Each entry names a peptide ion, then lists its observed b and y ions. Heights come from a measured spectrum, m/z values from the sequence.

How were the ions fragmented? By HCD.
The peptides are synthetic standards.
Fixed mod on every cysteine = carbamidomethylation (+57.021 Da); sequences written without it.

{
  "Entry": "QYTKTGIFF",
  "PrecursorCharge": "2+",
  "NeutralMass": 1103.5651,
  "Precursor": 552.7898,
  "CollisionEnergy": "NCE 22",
  "data": {"166.0863": [100, "y1"], "292.1292": [13, "b2"], "313.1547": [74, "y2"], "393.1768": [2, "b3"], "407.2289": [3, "y7^2"], "426.2387": [2, "y3"], "470.2504": [13, "b8^2"], "483.2602": [2, "y4"], "521.2719": [2, "b4"], "584.3079": [9, "y5"], "712.4028": [12, "y6"], "792.4250": [14, "b7"], "813.4505": [37, "y7"], "976.5139": [4, "y8"]}
}

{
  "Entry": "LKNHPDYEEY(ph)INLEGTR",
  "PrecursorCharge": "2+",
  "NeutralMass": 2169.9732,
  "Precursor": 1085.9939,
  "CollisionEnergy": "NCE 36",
  "data": {"175.1190": [55, "y1"], "242.1863": [30, "b2"], "276.1666": [16, "y2"], "333.1881": [100, "y3"], "356.2292": [39, "b3"], "462.2307": [33, "y4"], "493.2881": [93, "b4"], "575.3148": [28, "y5"], "689.3577": [51, "y6"], "705.3679": [25, "b6"], "802.4418": [30, "y7"], "839.8535": [16, "y13^2"], "868.4312": [14, "b7"], "908.3829": [18, "y14^2"], "1029.4519": [21, "y16^2"], "1045.4714": [38, "y8"], "1174.5140": [32, "y9"], "1466.6199": [52, "y11"], "1678.6996": [75, "y13"]}
}

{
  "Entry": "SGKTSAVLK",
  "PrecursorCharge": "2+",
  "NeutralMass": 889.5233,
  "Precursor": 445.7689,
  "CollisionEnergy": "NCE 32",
  "data": {"147.1128": [78, "y1"], "260.1969": [56, "y2"], "373.7422": [22, "y7^2"], "402.2529": [22, "y8^2"], "517.3344": [33, "y5"], "532.2725": [33, "b6"], "618.3821": [100, "y6"], "631.3409": [44, "b7"]}
}

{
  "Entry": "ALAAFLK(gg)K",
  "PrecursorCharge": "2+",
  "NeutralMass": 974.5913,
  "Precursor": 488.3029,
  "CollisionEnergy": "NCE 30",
  "data": {"147.1128": [8, "y1"], "185.1284": [77, "b2"], "256.1656": [42, "b3"], "325.2052": [10, "y4^2"], "327.2027": [10, "b4"], "360.7238": [2, "y5^2"], "389.2507": [44, "y2"], "396.2423": [4, "y6^2"], "452.7844": [2, "y7^2"], "474.2711": [3, "b5"], "502.3347": [39, "y3"], "649.4032": [60, "y4"], "720.4403": [57, "y5"], "791.4774": [100, "y6"], "904.5615": [2, "y7"]}
}

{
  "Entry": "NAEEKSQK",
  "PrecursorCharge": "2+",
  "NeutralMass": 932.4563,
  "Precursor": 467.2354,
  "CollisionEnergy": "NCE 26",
  "data": {"147.1128": [28, "y1"], "186.0873": [49, "b2"], "275.1714": [4, "y2"], "310.1741": [2, "y5^2"], "315.1299": [17, "b3"], "362.2034": [23, "y3"], "374.6954": [12, "y6^2"], "410.2140": [67, "y7^2"], "444.1725": [8, "b4"], "490.2984": [19, "y4"], "619.3409": [45, "y5"], "659.2995": [4, "b6"], "748.3835": [100, "y6"], "787.3581": [10, "b7"], "819.4207": [18, "y7"]}
}

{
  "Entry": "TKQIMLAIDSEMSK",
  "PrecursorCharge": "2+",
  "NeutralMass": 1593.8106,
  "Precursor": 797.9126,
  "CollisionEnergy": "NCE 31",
  "data": {"147.1128": [28, "y1"], "230.1499": [77, "b2"], "234.1448": [34, "y2"], "358.2085": [73, "b3"], "365.1853": [16, "y3"], "471.2926": [28, "b4"], "494.2279": [5, "y4"], "581.2599": [34, "y5"], "602.3331": [27, "b5"], "696.2869": [31, "y6"], "715.4171": [19, "b6"], "747.3887": [16, "y13^2"], "786.4542": [14, "b7"], "809.3710": [36, "y7"], "880.4081": [85, "y8"], "899.5383": [5, "b8"], "993.4921": [68, "y9"], "1124.5326": [100, "y10"], "1237.6167": [70, "y11"], "1365.6753": [51, "y12"]}
}

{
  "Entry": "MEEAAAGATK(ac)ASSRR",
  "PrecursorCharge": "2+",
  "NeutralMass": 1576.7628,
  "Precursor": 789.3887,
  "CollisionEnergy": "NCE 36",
  "data": {"175.1190": [65, "y1"], "261.0904": [86, "b2"], "390.1329": [64, "b3"], "461.1701": [47, "b4"], "488.2701": [28, "y9^2"], "523.7887": [10, "y10^2"], "532.2072": [16, "b5"], "559.3073": [38, "y11^2"], "576.3212": [10, "y5"], "594.8258": [100, "y12^2"], "659.3471": [82, "y13^2"], "723.8684": [15, "y14^2"], "847.4744": [12, "y7"], "975.5330": [16, "y9"], "1046.5702": [14, "y10"], "1403.6583": [14, "b14"]}
}

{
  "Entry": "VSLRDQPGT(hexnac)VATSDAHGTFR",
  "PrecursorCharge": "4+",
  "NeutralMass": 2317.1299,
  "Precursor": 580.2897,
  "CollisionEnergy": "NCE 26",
  "data": {"187.1077": [6, "b2"], "309.1613": [30, "y5^2"], "344.6799": [47, "y6^2"], "350.1928": [5, "b6^2"], "427.2299": [7, "b8^2"], "445.7094": [10, "y8^2"], "480.2565": [40, "y4"], "496.2332": [66, "y9^2"], "531.7518": [100, "y10^2"], "571.3198": [7, "b5"], "581.2860": [77, "y11^2"], "617.3154": [34, "y5"], "688.3525": [31, "y6"], "699.3784": [66, "b6"], "803.3795": [32, "y7"], "853.4526": [10, "b8"], "890.4115": [41, "y8"], "991.4592": [65, "y9"], "1062.4963": [61, "y10"], "1161.5647": [7, "y11"]}
}

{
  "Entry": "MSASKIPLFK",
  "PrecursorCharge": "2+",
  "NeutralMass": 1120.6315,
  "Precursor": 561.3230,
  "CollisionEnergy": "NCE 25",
  "data": {"147.1128": [36, "y1"], "219.0798": [28, "b2"], "290.1169": [9, "b3"], "294.1812": [30, "y2"], "358.1940": [2, "b7^2"], "373.2522": [2, "y6^2"], "377.1489": [12, "b4"], "407.2653": [3, "y3"], "414.7360": [2, "b8^2"], "416.7682": [9, "y7^2"], "452.2867": [67, "y8^2"], "488.2702": [1, "b9^2"], "495.8028": [100, "y9^2"], "504.3181": [70, "y4"], "505.2439": [14, "b5"], "617.4021": [33, "y5"], "618.3279": [43, "b6"], "715.3807": [3, "b7"], "745.4971": [19, "y6"], "828.4648": [20, "b8"], "832.5291": [40, "y7"], "903.5662": [41, "y8"], "975.5332": [28, "b9"], "990.5983": [41, "y9"]}
}

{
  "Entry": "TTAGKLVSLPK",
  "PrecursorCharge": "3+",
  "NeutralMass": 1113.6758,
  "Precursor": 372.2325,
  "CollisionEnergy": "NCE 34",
  "data": {"147.1128": [24, "y1"], "203.1026": [8, "b2"], "244.1656": [100, "y2"], "357.2496": [5, "y3"], "392.7682": [2, "y7^2"], "421.2789": [4, "y8^2"], "444.2816": [14, "y4"], "456.7975": [3, "y9^2"], "507.3213": [1, "y10^2"], "543.3501": [14, "y5"], "572.3402": [2, "b6"], "656.4341": [16, "y6"], "671.4086": [1, "b7"], "841.5505": [3, "y8"]}
}